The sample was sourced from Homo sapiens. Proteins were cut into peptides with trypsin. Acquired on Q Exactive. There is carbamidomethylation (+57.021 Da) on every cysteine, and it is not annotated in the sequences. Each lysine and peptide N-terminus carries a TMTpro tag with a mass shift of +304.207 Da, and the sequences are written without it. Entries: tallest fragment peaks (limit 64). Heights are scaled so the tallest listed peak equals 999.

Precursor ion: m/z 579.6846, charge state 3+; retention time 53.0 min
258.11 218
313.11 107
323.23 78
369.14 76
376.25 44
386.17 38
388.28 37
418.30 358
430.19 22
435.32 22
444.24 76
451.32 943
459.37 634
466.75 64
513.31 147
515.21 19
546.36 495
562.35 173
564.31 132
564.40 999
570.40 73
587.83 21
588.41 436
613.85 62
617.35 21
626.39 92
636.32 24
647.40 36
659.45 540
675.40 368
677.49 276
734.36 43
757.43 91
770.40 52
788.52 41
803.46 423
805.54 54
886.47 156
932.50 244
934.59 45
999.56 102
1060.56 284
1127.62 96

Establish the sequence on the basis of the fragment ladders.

Neutral precursor mass: 1736.032 Da, from m/z 579.6846 at charge 3+.

y series read C-terminus first; origin at water plus a proton (19.018):
y1 451.32: +432.30 = K(+304.21)
y2 564.40: +113.08 = L/I
y3 677.49: +113.09 = L/I
y4 805.54: +128.05 = Q
y5 934.59: +129.05 = E
Interval from the last y ion to the full peptide (MH+): 802.45 = a gap, not read here

b ions read from the N-terminal end; the starting point is a proton (1.007):
b1 418.30: +417.29 = L/I with the terminal +304.21
b2 546.36: +128.06 = Q
b3 675.40: +129.04 = E
b4 803.46: +128.06 = Q
b5 932.50: +129.04 = E
b6 1060.56: +128.06 = Q
From the last b ion to the whole peptide (MH+ - H2O): 658.47 = a gap, not read here

The matched peptide reads LQEQEQLLK and has a calculated mass of 1736.033 Da. The steps do not tell L from I, so the letters chosen there are not shown by the ladders.

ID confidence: 99%
What each peak is: 451.32 y1, 564.40 y2, 677.49 y3, 805.54 y4, 934.59 y5, 418.30 b1, 546.36 b2, 675.40 b3, 803.46 b4, 932.50 b5, 1060.56 b6, 788.52 y4-NH3, 647.40 a3, 258.11 internal QE, 386.17 internal QEQ, 515.21 internal QEQE